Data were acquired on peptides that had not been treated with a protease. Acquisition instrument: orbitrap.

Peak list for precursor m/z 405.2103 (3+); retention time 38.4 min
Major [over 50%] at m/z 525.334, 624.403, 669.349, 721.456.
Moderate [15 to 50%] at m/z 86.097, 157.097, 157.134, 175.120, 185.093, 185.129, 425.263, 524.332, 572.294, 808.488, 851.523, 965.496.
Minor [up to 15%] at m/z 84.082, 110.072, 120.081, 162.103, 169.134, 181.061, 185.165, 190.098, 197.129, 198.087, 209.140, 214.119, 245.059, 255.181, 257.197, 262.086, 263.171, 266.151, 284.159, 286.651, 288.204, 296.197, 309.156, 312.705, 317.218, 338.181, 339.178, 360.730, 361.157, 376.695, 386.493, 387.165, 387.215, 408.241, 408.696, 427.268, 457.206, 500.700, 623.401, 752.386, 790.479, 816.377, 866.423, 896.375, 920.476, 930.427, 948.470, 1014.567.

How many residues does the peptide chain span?
It has 10 residues.

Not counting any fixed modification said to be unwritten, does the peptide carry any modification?
Yes, namely oxidation on M5.

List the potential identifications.
ALVNM(ox)PPHYR 99%

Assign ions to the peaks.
{"y1": 175.120, "y2": 338.181, "y4": 572.294, "y4^2": 286.651, "y5": 669.349, "y6": 816.377, "y6^2": 408.696, "y7": 930.427, "b2": 185.129, "y6-CH4SO": 752.386, "y6-CH4SO^2": 376.695, "y7-CH4SO": 866.423, "y7-NH3^2": 457.206, "y8-CH4SO": 965.496, "a2": 157.134, "int(VNM(ox))": 361.157, "imm(L/I)": 86.097, "imm(H)": 110.072}

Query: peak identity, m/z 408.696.
At m/z 408.696: y6^2, corresponding to the last 6 residues (MPPHYR), charge 2+.

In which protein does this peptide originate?
Membrane-associated transporter protein (SLC45A2, Q9UMX9), residues 309 to 318.

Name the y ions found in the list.
y1, y2, y4, y5, y6 and y7.

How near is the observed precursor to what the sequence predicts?
Taking 405.2097 as the calculated m/z, the error equals +1.4 ppm.